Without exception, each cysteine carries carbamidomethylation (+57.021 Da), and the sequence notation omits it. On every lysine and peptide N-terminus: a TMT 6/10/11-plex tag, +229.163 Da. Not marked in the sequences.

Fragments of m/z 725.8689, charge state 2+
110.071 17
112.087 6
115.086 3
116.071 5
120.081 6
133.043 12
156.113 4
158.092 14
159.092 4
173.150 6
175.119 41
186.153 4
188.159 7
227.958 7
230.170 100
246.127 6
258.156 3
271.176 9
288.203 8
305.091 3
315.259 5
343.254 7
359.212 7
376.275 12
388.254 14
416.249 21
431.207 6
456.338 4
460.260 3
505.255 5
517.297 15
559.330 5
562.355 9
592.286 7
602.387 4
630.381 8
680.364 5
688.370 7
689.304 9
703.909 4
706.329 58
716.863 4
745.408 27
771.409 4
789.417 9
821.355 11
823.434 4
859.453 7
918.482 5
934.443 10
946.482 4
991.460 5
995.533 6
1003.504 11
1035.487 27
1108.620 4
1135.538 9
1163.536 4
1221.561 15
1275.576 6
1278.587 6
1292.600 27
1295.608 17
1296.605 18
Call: WTIDNSGCLR [very strong]
Error: -0.3 ppm
Intensity explained: 64%
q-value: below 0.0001
Measured neutral mass: 1449.723 Da
Peak identities: 112.087 is R-NH3 immonium | 133.043 is C(cam) immonium | 158.092 is y1-NH3 | 159.092 is W immonium | 175.119 is y1 | 230.170 is tag ion | 271.176 is y2-NH3 | 288.203 is y2 | 305.091 is internal-SGC | 388.254 is a1 | 416.249 is b1 | 431.207 is y3-NH3 | 505.255 is y4 | 517.297 is b2 | 592.286 is y5 | 602.387 is a3 | 630.381 is b3 | 689.304 is y6-NH3 | 706.329 is y6 | 716.863 is parent-H2O(2+) | 745.408 is b4 | 821.355 is y7 | 859.453 is b5 | 918.482 is a6 | 934.443 is y8 | 946.482 is b6 | 1003.504 is b7 | 1035.487 is y9 | 1135.538 is a8 | 1163.536 is b8

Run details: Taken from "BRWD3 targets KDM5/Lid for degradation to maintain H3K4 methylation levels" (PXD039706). The sample under study is from Drosophila melanogaster. The study asks how the Cul4-DDB1 substrate receptor BRWD3 controls H3K4 methylation in Drosophila. Anti-HA immunoprecipitates from embryos expressing BRWD3-HA and from Oregon-R control embryos (three biological replicates each) were TMT-labelled, pooled and analysed together to find BRWD3 interactors. Experimental condition: material: embryos; time: 18-24 h after egg laying; extract: anti-HA immunoprecipitation; mixed conditions: BRWD3-HA IP and Oregon-R control IP, 3 replicates each. Digestion was done with trypsin. Fragmentation: HCD; instrument: Orbitrap Fusion.